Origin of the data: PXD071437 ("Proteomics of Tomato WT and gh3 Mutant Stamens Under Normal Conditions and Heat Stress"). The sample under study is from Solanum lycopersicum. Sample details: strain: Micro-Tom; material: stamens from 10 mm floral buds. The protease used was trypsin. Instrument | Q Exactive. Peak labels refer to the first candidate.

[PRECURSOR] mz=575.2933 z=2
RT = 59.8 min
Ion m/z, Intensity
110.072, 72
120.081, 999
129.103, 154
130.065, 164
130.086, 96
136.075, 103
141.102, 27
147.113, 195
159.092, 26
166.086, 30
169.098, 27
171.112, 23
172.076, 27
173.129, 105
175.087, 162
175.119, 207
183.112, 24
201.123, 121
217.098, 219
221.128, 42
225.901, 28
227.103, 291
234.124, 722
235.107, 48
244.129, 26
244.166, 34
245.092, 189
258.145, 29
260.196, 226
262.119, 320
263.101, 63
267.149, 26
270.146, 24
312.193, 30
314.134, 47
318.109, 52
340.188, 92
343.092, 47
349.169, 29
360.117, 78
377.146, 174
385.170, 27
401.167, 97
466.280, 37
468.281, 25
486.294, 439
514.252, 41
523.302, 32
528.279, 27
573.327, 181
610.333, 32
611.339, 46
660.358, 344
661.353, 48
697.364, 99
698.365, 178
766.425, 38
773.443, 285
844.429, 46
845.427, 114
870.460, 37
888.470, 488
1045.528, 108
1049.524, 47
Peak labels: y1 +K = 147.113; y2 +I = 260.196; y4 +PE = 486.294; y5 +S = 573.327; y6 +S = 660.358; y7 +L = 773.443; y8 +D = 888.470; b2 +NF = 262.119; b3 +D = 377.146; y1-H2O = 129.103; y1-NH3 = 130.086; y4-H2O = 468.281; y8-H2O = 870.460; b2-NH3 = 245.092; b3-NH3 = 360.117; a2 = 234.124; LS-CO internal = 173.129; LS-H2O internal = 183.112; LS internal = 201.123; PE internal = 227.103; SPE internal = 314.134; PEI internal = 340.188; SSPE internal = 401.167; imm F = 120.081
Sequence: NFDLSSPEIK 99%
Chemical formula: C51H80N12O18; Monoisotopic mass: 1148.5714 Da; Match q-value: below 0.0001; From protein: Protein TIC 40, chloroplastic (LOC101251351, A0A3Q7JKM5); Order not fixed by the main ion series: N1-F2, P7-E8